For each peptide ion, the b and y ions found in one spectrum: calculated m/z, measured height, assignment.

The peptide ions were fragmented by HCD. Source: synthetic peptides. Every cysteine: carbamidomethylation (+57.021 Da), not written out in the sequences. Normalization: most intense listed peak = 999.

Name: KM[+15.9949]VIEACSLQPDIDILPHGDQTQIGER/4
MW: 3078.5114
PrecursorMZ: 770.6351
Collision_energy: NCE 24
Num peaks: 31
175.12 27 y1+
309.17 12 b5++
344.69 37 b6++
375.21 21 b3+
424.70 28 b7++
468.22 49 b8++
488.29 55 b4+
524.76 48 b9++
588.79 95 b10++
617.33 52 b5+
619.30 59 y11++
635.32 485 y17+++
637.32 10 b11++
675.84 31 y12++
678.01 20 y18+++
688.37 70 b6+
732.38 45 y13++
750.37 17 b20+++
789.90 80 y14++
846.44 83 y15++
848.40 73 b7+
864.75 49 y23+++
865.43 39 b15++
903.95 38 y16++
935.43 146 b8+
952.48 999 y17++
1016.51 56 y18++
1048.52 100 b9+
1176.58 90 b10+
1237.59 88 y11+
1239.60 14 b22++

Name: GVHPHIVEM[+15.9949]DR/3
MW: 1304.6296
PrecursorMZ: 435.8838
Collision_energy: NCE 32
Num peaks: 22
157.10 95 b2+
175.12 359 y1+
264.64 165 b5++
290.15 77 y2+
294.16 462 b3+
321.18 101 b6++
333.15 35 y5++
370.71 35 b7++
391.21 39 b4+
435.24 31 b8++
437.18 141 y3+
458.22 262 y7++
506.75 291 y8++
528.27 999 b5+
566.22 522 y4+
575.28 48 y9++
641.35 159 b6+
665.29 662 y5+
740.42 14 b7+
778.38 308 y6+
915.44 102 y7+
1012.49 32 y8+

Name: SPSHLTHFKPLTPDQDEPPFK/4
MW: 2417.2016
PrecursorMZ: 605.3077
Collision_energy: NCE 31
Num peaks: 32
147.11 271 y1+
185.09 177 b2+
244.65 96 y4++
272.12 28 b3+
294.18 122 y2+
380.69 66 b7++
391.23 186 y3+
409.18 59 b4+
449.58 51 b12+++
454.22 56 b8++
481.93 90 b13+++
488.29 999 y4+
518.27 120 b9++
520.27 299 b14+++
522.27 115 b5+
536.75 445 y9++
562.96 61 b15+++
601.30 259 b16+++
617.33 231 y5+
623.34 191 b11++
673.86 585 b12++
732.36 463 y6+
745.38 177 y19+++
760.37 67 b7+
779.90 213 b14++
829.92 121 y14++
860.41 217 y7+
901.45 52 b16++
907.44 109 b8+
975.44 178 y8+
1035.54 64 b9+
1072.49 134 y9+

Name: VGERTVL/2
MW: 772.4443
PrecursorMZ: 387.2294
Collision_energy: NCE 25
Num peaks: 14
132.10 191 y1+
157.10 73 b2+
231.17 13 y2+
272.15 17 b5++
286.14 2 b3+
321.68 21 b6++
332.22 1 y3+
337.70 2 y6++
442.24 17 b4+
488.32 39 y4+
543.29 139 b5+
617.36 169 y5+
642.36 303 b6+
674.38 999 y6+

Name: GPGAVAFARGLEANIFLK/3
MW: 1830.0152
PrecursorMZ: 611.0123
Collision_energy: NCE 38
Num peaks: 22
147.11 945 y1+
155.08 996 b2+
212.10 999 b3+
260.20 779 y2+
283.14 536 b4+
382.21 128 b5+
407.27 471 y3+
520.35 63 y4+
599.32 77 b13++
616.36 81 y11++
656.34 16 b14++
689.90 99 y12++
705.43 72 y6+
725.41 245 y13++
774.95 170 y14++
810.47 84 y15++
827.45 22 b9+
834.47 42 y7+
838.98 300 y16++
1004.58 58 y9+
1311.68 21 b14+
1378.78 19 y12+

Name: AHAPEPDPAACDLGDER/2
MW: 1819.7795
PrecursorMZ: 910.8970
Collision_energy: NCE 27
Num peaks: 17
209.10 556 b2+
280.14 942 b3+
304.16 235 y2+
506.24 174 b5+
589.29 153 y5+
658.28 181 y12++
718.32 314 b7+
771.33 280 y14++
806.85 537 y15++
875.38 63 y16++
886.41 42 b9+
1103.48 752 y10+
1315.56 370 y12+
1444.60 48 y13+
1517.63 53 b15+
1541.65 999 y14+
1612.69 225 y15+

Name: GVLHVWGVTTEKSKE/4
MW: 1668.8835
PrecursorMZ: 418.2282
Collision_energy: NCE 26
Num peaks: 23
148.06 111 y1+
157.10 129 b2+
270.18 9 b3+
276.16 18 y2+
310.67 12 y5++
361.19 41 y6++
363.19 26 y3+
407.24 25 b4+
411.71 143 y7++
461.25 21 y8++
467.58 318 y12+++
489.76 149 y9++
491.28 45 y4+
505.27 999 y13+++
582.80 139 y10++
620.33 50 y5+
632.33 263 y11++
692.39 78 b6+
700.86 35 y12++
721.37 88 y6+
822.42 107 y7+
921.49 10 y8+
978.51 49 y9+

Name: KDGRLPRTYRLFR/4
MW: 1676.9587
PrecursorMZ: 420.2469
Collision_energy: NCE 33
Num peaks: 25
175.12 999 y1+
218.14 58 y3++
244.13 77 b2+
296.19 30 y4++
308.85 13 b8+++
322.19 360 y2+
334.20 90 b6++
337.87 19 y7+++
370.22 192 y8+++
377.72 216 y5++
407.91 253 y9+++
415.24 94 b10+++
428.25 333 y6++
435.27 386 y3+
452.93 39 b11+++
457.25 34 b4+
459.95 78 y10+++
478.95 399 y11+++
501.96 26 b12+++
517.30 414 y12+++
544.30 62 b9++
554.82 55 y8++
611.36 62 y9++
622.35 43 b10++
667.39 27 b6+

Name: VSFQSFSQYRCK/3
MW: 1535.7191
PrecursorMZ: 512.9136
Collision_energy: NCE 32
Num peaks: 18
147.11 42 y1+
187.11 296 b2+
307.14 109 y2+
377.69 24 y5++
421.20 197 y6++
463.24 134 y3+
494.74 194 y7++
538.25 811 y8++
549.27 9 b5+
602.28 486 y9++
626.31 290 y4+
675.82 638 y10++
719.33 999 y11++
754.37 225 y5+
841.40 729 y6+
988.47 355 y7+
1075.50 880 y8+
1203.56 141 y9+

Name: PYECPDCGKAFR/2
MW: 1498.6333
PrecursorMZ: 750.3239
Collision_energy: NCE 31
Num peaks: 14
175.12 325 y1+
261.12 546 b2+
390.17 391 b3+
393.22 119 y3+
475.73 138 y8++
550.20 178 b4+
555.74 256 y9++
620.27 156 y10++
701.80 296 y11++
738.37 235 y6+
950.45 999 y8+
1110.48 494 y9+
1239.52 524 y10+
1402.59 238 y11+

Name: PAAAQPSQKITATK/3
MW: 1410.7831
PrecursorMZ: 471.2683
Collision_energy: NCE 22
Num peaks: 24
147.11 62 y1+
169.10 220 b2+
240.13 67 b3+
248.16 34 y2+
311.17 37 b4+
319.20 9 y3+
331.22 11 y6++
395.25 15 y7++
420.25 31 y4+
439.23 134 b5+
440.24 28 b9++
487.29 162 y9++
496.78 22 b10++
533.33 59 y5+
551.32 63 y10++
582.82 14 b12++
586.84 135 y11++
622.35 999 y12++
633.35 34 b13++
657.87 820 y13++
661.42 54 y6+
751.37 22 b8+
789.48 51 y7+
973.57 101 y9+

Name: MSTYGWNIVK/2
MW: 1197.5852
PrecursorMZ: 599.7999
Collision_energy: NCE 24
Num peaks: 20
147.11 162 y1+
219.08 372 b2+
246.18 115 y2+
320.13 112 b3+
359.27 31 y3+
440.24 87 y7++
473.31 108 y4+
483.19 30 b4+
490.76 215 y8++
534.28 48 y9++
540.21 17 b5+
659.39 197 y5+
716.41 999 y6+
726.29 17 b6+
840.33 16 b7+
879.47 704 y7+
953.42 43 b8+
980.52 808 y8+
1052.49 44 b9+
1067.55 669 y9+